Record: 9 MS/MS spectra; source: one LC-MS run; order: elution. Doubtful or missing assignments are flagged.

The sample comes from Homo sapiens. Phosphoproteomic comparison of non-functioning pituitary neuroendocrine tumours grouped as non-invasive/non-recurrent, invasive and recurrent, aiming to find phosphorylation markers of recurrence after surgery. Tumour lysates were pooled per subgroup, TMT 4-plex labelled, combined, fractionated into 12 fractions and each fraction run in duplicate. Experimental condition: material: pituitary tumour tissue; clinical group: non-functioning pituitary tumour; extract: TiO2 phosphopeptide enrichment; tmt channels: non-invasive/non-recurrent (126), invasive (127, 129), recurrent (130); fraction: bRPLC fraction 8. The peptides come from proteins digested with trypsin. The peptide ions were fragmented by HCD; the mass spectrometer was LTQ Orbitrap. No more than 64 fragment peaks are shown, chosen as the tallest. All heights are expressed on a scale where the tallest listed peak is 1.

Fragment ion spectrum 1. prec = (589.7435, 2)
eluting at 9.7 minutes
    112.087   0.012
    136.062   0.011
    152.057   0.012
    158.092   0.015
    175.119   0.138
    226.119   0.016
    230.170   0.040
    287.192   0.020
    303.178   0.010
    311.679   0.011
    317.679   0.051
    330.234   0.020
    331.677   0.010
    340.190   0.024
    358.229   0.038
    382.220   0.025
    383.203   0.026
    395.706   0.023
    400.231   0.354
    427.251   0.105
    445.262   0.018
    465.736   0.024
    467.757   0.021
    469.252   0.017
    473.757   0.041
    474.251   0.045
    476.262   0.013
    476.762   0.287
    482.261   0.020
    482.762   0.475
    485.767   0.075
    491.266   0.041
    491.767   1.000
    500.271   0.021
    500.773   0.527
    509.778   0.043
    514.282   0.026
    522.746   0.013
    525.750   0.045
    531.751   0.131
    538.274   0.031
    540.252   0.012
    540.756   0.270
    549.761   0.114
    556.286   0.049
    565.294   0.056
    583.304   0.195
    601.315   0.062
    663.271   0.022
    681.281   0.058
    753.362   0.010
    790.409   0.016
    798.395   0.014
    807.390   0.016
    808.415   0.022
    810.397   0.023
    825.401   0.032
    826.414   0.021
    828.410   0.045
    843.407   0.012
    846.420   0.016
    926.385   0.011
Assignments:
immonium R-NH3: 112.09
y1-NH3+: 158.09
y1+: 175.12
whole tag: 230.17
b1+: 287.19
y2+: 303.18
a2+: 330.23
b2+: 358.23
y3-H2O+: 382.22
y3-NH3+: 383.20
y3+: 400.23
b3-H3PO4+: 427.25
y4-H3PO4+: 469.25
b4-H3PO4+: 514.28
precursor-H3PO4++: 540.76
y5-H3PO4+: 556.29
b5-H3PO4+: 681.28
Suggested sequence: [+229.1629]-GAS[+79.9663]SS[+79.9663]PQR (very likely, 90%) / [+229.1629]-GASS[+79.9663]S[+79.9663]PQR (long shot, 10%)
Error: -0.7 ppm
Protein: Serine/arginine repetitive matrix protein 1 (SRRM1, Q8IYB3)

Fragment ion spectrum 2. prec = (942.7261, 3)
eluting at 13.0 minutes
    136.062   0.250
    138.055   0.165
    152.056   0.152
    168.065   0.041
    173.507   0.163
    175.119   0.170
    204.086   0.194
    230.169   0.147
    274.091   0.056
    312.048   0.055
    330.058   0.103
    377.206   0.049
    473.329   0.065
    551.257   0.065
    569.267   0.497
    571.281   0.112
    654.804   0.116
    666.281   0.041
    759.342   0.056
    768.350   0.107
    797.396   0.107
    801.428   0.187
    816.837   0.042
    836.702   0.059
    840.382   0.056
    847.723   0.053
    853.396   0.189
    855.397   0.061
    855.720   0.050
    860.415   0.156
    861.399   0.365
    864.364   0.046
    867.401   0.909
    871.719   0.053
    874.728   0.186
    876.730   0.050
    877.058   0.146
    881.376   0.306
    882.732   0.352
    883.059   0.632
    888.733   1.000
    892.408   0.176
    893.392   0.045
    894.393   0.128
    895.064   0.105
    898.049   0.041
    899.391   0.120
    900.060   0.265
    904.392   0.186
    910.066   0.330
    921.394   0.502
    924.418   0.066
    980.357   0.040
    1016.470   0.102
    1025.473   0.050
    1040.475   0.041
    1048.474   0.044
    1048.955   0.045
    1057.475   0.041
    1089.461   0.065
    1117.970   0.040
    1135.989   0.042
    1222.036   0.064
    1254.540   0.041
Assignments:
y1+: 175.12
whole tag: 230.17
b1+: 377.21
y5-H2O+: 551.26
y5+: 569.27
y11-H3PO4++: 654.80
y6-H2O+: 666.28
b7-CH4SO+: 797.40
y13++: 816.84
b7+: 861.40
y14++: 881.38
precursor-H3PO4+++: 910.07
precursor-CH4SO+++: 921.39
b15++: 924.42
Suggested sequence: [+229.1629]-M[+15.9949]GPSGGEGM[+15.9949]EPERRDS[+79.9663]QDGSSYR (toss-up, 60%) / [+229.1629]-M[+15.9949]GPSGGEGM[+15.9949]EPERRDSQDGSS[+79.9663]YR (long shot, 10%) / [+229.1629]-M[+15.9949]GPSGGEGM[+15.9949]EPERRDSQDGS[+79.9663]SYR (long shot, 10%) / [+229.1629]-M[+15.9949]GPS[+79.9663]GGEGM[+15.9949]EPERRDSQDGSSYR (long shot, 10%)
Protein: LIM and SH3 domain protein 1 (LASP1, Q14847)

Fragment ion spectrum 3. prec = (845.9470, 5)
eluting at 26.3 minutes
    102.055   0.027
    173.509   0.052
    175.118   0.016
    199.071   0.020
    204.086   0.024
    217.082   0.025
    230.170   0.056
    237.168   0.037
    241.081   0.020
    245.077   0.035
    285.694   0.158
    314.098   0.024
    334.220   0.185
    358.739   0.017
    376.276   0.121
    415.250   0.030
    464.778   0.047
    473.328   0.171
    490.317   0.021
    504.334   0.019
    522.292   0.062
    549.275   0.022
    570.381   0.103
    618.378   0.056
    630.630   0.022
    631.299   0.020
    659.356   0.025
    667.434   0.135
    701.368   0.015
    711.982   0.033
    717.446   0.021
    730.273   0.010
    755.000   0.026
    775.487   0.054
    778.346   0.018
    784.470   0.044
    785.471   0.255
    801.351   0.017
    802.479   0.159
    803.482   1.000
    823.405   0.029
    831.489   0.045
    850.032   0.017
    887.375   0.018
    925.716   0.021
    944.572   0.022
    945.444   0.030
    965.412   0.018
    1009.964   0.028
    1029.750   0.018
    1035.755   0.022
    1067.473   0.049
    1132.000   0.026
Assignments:
immonium E: 102.06
whole tag: 230.17
y2++: 237.17
y3++: 285.69
y4++: 334.22
b2++: 358.74
y1+: 376.28
b4++: 464.78
y2+: 473.33
b5++: 522.29
b10+++: 549.28
y3+: 570.38
b12+++: 630.63
y4+: 667.43
b8++: 701.37
b14+++: 711.98
b15+++: 755.00
b10++: 823.41
b12++: 945.44
b13++: 1009.96
b14++: 1067.47
b15++: 1132.00
Suggested sequence: [+229.1629]-K[+229.1629]EPDDSRDEDEDEDESS[+79.9663]EEDS[+79.9663]EDEEPPPK[+229.1629] (long shot, 35%) / [+229.1629]-K[+229.1629]EPDDSRDEDEDEDES[+79.9663]SEEDS[+79.9663]EDEEPPPK[+229.1629] (long shot, 35%) / [+229.1629]-K[+229.1629]EPDDSRDEDEDEDES[+79.9663]S[+79.9663]EEDSEDEEPPPK[+229.1629] (long shot, 30%)
Protein: Heterochromatin protein 1-binding protein 3 (HP1BP3, Q5SSJ5)

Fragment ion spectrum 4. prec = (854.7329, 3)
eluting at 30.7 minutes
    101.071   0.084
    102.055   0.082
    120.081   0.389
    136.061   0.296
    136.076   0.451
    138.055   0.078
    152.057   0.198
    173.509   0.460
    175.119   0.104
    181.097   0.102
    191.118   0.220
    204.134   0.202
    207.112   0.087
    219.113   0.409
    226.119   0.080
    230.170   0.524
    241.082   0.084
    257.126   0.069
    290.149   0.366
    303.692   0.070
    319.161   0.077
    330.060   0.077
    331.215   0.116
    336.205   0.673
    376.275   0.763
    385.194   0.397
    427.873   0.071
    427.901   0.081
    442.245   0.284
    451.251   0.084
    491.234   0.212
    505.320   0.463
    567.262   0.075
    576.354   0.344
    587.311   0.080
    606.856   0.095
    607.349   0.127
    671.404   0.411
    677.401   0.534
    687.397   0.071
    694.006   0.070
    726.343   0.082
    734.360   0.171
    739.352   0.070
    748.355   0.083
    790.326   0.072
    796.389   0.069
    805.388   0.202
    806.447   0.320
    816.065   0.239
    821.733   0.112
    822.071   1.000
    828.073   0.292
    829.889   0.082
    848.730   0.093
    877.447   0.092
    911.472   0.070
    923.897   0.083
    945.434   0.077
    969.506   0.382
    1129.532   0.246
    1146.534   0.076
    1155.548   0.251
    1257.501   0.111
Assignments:
immonium E: 102.06
immonium Y: 136.08
whole tag: 230.17
b1+: 331.22
b4-H3PO4++: 336.21
y1+: 376.28
b4++: 385.19
b6-H3PO4++: 442.25
b6++: 491.23
y2+: 505.32
y3+: 576.35
b4-H3PO4+: 671.40
y4+: 677.40
b11-H3PO4++: 748.36
y5+: 806.45
precursor-H3PO4+++: 822.07
b12-H3PO4++: 829.89
precursor-H2O+++: 848.73
y6+: 969.51
y7+: 1129.53
Suggested sequence: [+229.1629]-TTRT[+79.9663]PDTSTYC[+57.0215]YETAEK[+229.1629] (very likely, 95%)
Error: +0.2 ppm
Protein: Microtubule-associated protein 1B (MAP1B, P46821)

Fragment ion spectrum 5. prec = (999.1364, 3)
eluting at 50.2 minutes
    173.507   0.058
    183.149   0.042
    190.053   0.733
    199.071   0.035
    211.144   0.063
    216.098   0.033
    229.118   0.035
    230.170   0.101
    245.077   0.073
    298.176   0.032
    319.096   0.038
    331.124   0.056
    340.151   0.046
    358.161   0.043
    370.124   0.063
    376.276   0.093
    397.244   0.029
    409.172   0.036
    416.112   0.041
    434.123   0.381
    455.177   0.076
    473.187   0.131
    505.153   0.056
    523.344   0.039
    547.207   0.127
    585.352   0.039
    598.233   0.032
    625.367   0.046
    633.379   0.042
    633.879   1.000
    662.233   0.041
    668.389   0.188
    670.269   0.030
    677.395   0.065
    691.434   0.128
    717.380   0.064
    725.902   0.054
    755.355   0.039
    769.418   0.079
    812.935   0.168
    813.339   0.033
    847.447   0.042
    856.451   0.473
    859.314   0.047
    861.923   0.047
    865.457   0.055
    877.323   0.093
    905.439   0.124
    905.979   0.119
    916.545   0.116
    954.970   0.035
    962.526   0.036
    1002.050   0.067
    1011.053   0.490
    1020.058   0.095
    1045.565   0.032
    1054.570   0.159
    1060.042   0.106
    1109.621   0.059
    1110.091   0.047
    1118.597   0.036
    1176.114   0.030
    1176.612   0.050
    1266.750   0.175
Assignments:
int(PL-CO): 183.15
b1+: 190.05
int(PL): 211.14
int(QS): 216.10
int(DL): 229.12
whole tag: 230.17
int(ED): 245.08
int(SPL): 298.18
b2+: 319.10
int(DQS): 331.12
int(EDL-H2O): 340.15
int(EDL): 358.16
b3-CH4SO+: 370.12
y1+: 376.28
int(SPLV): 397.24
b3-H2O+: 416.11
b3+: 434.12
int(EDLD): 473.19
y2+: 523.34
b4+: 547.21
y8++: 585.35
b5-CH4SO+: 598.23
y9-NH3++: 625.37
y9++: 633.88
b5+: 662.23
y10-H3PO4++: 668.39
y4+: 691.43
y10++: 717.38
y11-H3PO4++: 725.90
y12-H3PO4++: 769.42
y13-H3PO4++: 812.94
y14-H3PO4++: 856.45
b7-H2O+: 859.31
y13++: 861.92
b7+: 877.32
y14++: 905.44
y15-H3PO4++: 905.98
y6+: 916.55
y15++: 954.97
y16-H3PO4++: 962.53
y17-H3PO4++: 1011.05
y18-H3PO4++: 1054.57
y17++: 1060.04
y19-H3PO4++: 1118.60
y20-H3PO4++: 1176.11
y20-H3PO4++ isotope: 1176.61
y9+: 1266.75
Suggested sequence: [+42.0106]-M[+15.9949]EDLDQSPLVSSSDS[+79.9663]PPRPQPAFK[+229.1629] (near certain, 99%)
Error: -0.4 ppm
Protein: Reticulon-4 (RTN4, Q9NQC3)

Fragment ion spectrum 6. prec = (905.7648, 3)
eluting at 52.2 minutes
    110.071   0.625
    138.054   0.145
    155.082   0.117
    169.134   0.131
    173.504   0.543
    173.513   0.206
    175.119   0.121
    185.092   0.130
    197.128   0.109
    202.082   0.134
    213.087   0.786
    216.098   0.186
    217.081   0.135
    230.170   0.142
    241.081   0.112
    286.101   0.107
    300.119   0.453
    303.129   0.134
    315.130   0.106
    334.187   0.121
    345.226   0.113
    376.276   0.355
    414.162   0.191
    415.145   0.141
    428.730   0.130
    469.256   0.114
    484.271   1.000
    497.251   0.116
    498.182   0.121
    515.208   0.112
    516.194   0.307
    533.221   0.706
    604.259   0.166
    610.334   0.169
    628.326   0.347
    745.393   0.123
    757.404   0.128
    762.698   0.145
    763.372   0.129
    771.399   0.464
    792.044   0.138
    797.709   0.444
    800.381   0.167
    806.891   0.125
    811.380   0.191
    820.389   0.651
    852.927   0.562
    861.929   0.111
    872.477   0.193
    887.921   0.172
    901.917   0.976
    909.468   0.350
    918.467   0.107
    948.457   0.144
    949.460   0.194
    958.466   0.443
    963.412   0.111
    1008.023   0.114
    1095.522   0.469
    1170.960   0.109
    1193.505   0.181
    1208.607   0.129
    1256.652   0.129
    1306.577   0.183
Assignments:
immonium H: 110.07
int(PV-CO): 169.13
int(SP): 185.09
int(PV): 197.13
int(SN): 202.08
int(PD): 213.09
y2-H2O+: 216.10
y2-NH3+: 217.08
whole tag: 230.17
int(SPD): 300.12
y3-H2O+: 303.13
int(PVH): 334.19
int(PDSN): 414.16
b3-H3PO4+: 484.27
int(PVHY): 497.25
y5-H2O+: 515.21
y5-NH3+: 516.19
y5+: 533.22
y6+: 604.26
int(PVHYI): 610.33
b13-H3PO4++: 771.40
y8+: 800.38
b13-H2O++: 811.38
b13++: 820.39
b14-H3PO4++: 852.93
b14++: 901.92
b15-H3PO4++: 909.47
b15-H2O++: 949.46
b15++: 958.47
b7-H2O+: 963.41
b9-H3PO4+: 1095.52
b9+: 1193.51
b10-H3PO4+: 1208.61
b10+: 1306.58
Suggested sequence: [+229.1629]-GQS[+79.9663]PQSSPDLPVHYIPVAPDSNT (likely, 75%) / [+229.1629]-GQSPQS[+79.9663]SPDLPVHYIPVAPDSNT (long shot, 5%) / [+229.1629]-GQSPQSS[+79.9663]PDLPVHYIPVAPDSNT (long shot, 5%)
Protein: C-X-C motif chemokine 16 (CXCL16, Q9H2A7)

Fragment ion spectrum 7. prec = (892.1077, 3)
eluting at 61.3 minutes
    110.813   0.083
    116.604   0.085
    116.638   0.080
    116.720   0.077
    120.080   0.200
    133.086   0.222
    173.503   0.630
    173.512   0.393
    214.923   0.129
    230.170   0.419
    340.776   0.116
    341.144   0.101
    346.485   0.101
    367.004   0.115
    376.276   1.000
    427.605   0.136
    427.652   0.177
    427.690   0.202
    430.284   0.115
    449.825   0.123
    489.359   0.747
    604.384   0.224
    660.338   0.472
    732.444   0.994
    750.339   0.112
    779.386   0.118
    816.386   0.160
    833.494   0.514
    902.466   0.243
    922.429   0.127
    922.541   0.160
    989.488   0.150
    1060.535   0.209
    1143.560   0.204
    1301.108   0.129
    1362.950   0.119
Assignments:
whole tag: 230.17
y1+: 376.28
b2+: 430.28
y2+: 489.36
y3+: 604.38
b4+: 660.34
y5+: 732.44
y6+: 833.49
b6+: 902.47
b7+: 989.49
b8+: 1060.54
Suggested sequence: [+229.1629]-SLDDLESATVS[+79.9663]DGELTGADLK[+229.1629] (likely, 65%) / [+229.1629]-SLDDLESAT[+79.9663]VSDGELTGADLK[+229.1629] (long shot, 35%)
Protein: Regulator of G-protein signaling 12 (RGS12, O14924)

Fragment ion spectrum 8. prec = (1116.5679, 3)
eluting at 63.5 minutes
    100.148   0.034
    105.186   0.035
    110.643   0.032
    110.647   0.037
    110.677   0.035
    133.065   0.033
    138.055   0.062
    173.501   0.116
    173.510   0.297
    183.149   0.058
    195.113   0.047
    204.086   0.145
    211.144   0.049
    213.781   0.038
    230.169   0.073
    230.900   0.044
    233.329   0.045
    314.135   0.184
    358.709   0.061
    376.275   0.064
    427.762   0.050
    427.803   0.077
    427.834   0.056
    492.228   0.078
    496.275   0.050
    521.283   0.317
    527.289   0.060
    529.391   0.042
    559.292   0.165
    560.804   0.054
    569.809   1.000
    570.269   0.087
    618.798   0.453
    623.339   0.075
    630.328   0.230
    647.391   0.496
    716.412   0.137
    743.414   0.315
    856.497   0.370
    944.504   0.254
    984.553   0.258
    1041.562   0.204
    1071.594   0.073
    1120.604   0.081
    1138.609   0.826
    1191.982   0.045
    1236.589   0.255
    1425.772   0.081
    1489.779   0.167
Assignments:
int(PI-CO): 183.15
int(PP): 195.11
int(PI): 211.14
whole tag: 230.17
int(PES): 314.14
y5-H3PO4++: 358.71
y1+: 376.28
y8-H3PO4++: 521.28
b3+: 559.29
y9-H3PO4++: 569.81
y8++: 570.27
y9++: 618.80
int(PESPIV): 623.34
b4+: 630.33
y4+: 647.39
y5-H3PO4+: 716.41
b5+: 743.41
b6+: 856.50
y7-H3PO4+: 944.50
b7+: 984.55
y8-H3PO4+: 1041.56
b8+: 1071.59
y9-H3PO4+: 1138.61
y9+: 1236.59
b12-CH4SO+: 1425.77
b12+: 1489.78
Suggested sequence: [+229.1629]-EAEALLQSM[+15.9949]GLTPESPIVPPPMS[+79.9663]PSSK[+229.1629] (near certain, 99%)
Error: -0.9 ppm
Protein: Isoform 2B of Cytoplasmic dynein 1 intermediate chain 2 (DYNC1I2, Q13409-2)

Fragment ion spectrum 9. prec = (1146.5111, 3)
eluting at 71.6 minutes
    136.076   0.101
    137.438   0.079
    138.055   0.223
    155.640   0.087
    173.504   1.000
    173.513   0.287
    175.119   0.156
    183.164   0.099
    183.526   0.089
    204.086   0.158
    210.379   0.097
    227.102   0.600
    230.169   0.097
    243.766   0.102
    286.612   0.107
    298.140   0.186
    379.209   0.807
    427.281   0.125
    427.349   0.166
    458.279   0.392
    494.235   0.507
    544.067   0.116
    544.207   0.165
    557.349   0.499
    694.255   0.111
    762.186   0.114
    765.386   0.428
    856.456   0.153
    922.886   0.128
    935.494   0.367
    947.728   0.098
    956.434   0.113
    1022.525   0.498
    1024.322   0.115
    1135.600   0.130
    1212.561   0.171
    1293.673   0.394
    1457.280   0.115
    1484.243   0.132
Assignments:
y1+: 175.12
int(PE): 227.10
whole tag: 230.17
int(PEA): 298.14
y3+: 379.21
b2+: 458.28
y4+: 494.24
int(PEAMD): 544.21
b3+: 557.35
y7+: 765.39
b6-H3PO4+: 856.46
y9+: 935.49
y10+: 1022.53
y11+: 1135.60
y13+: 1293.67
Suggested sequence: [+229.1629]-EVVTS[+79.9663]EDGSDC[+57.0215]PEAMDLGTLSGIGTLDGFR (toss-up, 50%) / [+229.1629]-EVVT[+79.9663]SEDGSDC[+57.0215]PEAMDLGTLSGIGTLDGFR (long shot, 20%) / [+229.1629]-EVVTSEDGS[+79.9663]DC[+57.0215]PEAMDLGTLSGIGTLDGFR (long shot, 15%)
Protein: Fibrinogen alpha chain (FGA, P02671)